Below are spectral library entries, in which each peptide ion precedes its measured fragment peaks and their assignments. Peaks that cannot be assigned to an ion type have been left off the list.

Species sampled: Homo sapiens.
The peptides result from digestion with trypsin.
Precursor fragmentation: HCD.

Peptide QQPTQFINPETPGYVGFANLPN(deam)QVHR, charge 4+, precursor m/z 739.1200
110.072; 7 imm. H
120.081; 94 imm. F
136.075; 46 imm. Y
155.081; 10 internal-PG
175.120; 37 y1
199.107; 31 internal-PT
212.103; 8 internal-NP
227.102; 56 internal-PE
228.134; 21 internal-IN
233.164; 9 internal-FI-CO
240.097; 11 b2-NH3
261.158; 8 internal-FI
309.155; 22 internal-QPT-H2O
312.178; 9 y2
318.145; 10 internal-PGY
327.166; 32 internal-QPT
328.150; 28 internal-PET
376.196; 12 y6²⁺
446.240; 11 internal-FANL
474.234; 12 internal-PTQF
539.309; 38 y4
565.277; 18 b5-H2O
583.286; 38 b5
712.336; 21 b6-H2O
713.331; 26 b6-NH3
730.356; 46 b6
751.387; 100 y6
835.426; 25 y15²⁺
843.436; 10 b7
864.468; 20 y7
978.511; 23 y8
1049.552; 23 y9
1253.640; 32 y11
1352.698; 8 y12
Match confidence: probable
Other contenders: QQPTQFINPETPGYVGFANLPNQ(deam)VHR (outside chance)

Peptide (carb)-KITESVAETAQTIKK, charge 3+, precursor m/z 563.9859
129.103; 100 y1-H2O
130.087; 14 y1-NH3
147.113; 21 y1
257.198; 4 a2
258.144; 3 b4²⁺
275.208; 17 y2
283.140; 3 internal-TAQ-H2O
300.120; 6 internal-TES-H2O
301.152; 4 internal-TAQ
318.130; 4 internal-TES
395.244; 5 y7²⁺
489.342; 8 y4
495.287; 3 y9²⁺
497.278; 3 b4-H2O
498.257; 3 b4-NH3
515.285; 3 b4
585.290; 3 b5-NH3
600.377; 8 y5-NH3
617.398; 8 y5
684.364; 4 b6-NH3
688.439; 17 y6
789.486; 14 y7
900.515; 4 y8-H2O
918.530; 13 y8
971.562; 3 y9-H2O
989.564; 15 y9
Match confidence: secure

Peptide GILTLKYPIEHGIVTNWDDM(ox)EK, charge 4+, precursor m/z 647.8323
102.056; 5 imm. E
110.072; 43 imm. H
129.102; 86 y1-H2O
130.086; 6 y1-NH3
136.075; 28 imm. Y
143.118; 71 a2
147.113; 24 y1
159.091; 100 imm. W
171.113; 20 b2
173.128; 23 internal-VT-CO
183.113; 12 internal-VT-H2O
187.144; 23 internal-LT-CO
195.088; 6 internal-HG
197.129; 6 internal-LT-H2O
201.123; 20 internal-VT
215.139; 18 internal-LT
242.185; 6 internal-LK
258.144; 16 y2-H2O
276.154; 5 y2
284.196; 5 b3
359.194; 5 y3-CH4SO
367.233; 17 b4-H2O
385.246; 12 b4
411.650; 12 y6-NH3²⁺
423.188; 14 y3
474.218; 34 y4-CH4SO
480.317; 15 b5-H2O
538.216; 31 y4
589.244; 34 y5-CH4SO
633.360; 12 b11²⁺
633.865; 12 b11²⁺+i
653.244; 33 y5
661.875; 28 b12²⁺
775.323; 6 y6-CH4SO
809.968; 6 b15-NH3²⁺
839.314; 10 y6
Match confidence: secure